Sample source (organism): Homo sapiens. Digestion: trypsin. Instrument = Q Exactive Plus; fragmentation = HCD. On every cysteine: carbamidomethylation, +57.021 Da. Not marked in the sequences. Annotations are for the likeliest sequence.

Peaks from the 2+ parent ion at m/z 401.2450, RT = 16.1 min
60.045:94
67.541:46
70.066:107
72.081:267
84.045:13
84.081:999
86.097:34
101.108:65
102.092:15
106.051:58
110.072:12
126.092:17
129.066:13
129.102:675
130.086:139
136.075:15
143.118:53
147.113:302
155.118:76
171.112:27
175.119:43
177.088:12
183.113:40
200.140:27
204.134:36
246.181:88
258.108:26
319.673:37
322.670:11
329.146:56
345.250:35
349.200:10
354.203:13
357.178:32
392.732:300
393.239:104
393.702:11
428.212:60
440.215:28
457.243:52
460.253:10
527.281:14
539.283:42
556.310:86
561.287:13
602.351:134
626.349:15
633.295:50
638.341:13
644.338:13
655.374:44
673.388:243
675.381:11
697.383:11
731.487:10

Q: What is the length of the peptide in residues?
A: Length: 8 residues.

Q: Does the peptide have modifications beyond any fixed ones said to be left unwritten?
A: No reportable modification.

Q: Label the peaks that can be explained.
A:
147.11  y1 +K
246.18  y2 +V
345.25  y3 +V
602.35  y6 +GAE
673.39  y7 +A
200.14  b2 +KA
457.24  b5 +GAE
556.31  b6 +V
655.37  b7 +V
129.10  y1-H2O
130.09  y1-NH3
183.11  b2-NH3
440.22  b5-NH3
539.28  b6-NH3
101.11  a1
392.73  prec-NH3++
129.07  AG internal
258.11  GAE internal
329.15  AGAE internal
357.18  GAEV internal
72.08  V immonium
84.05  E-H2O immonium
84.08  K-NH3 immonium

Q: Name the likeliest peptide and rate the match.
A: KAGAEVVK
Assignment confidence: very high, 99%

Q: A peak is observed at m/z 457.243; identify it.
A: The peak at m/z 457.243 is the ion b5, which here means the first 5 residues (KAGAE), charge 1+.

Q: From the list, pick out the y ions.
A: y1, y2, y3, y6 and y7.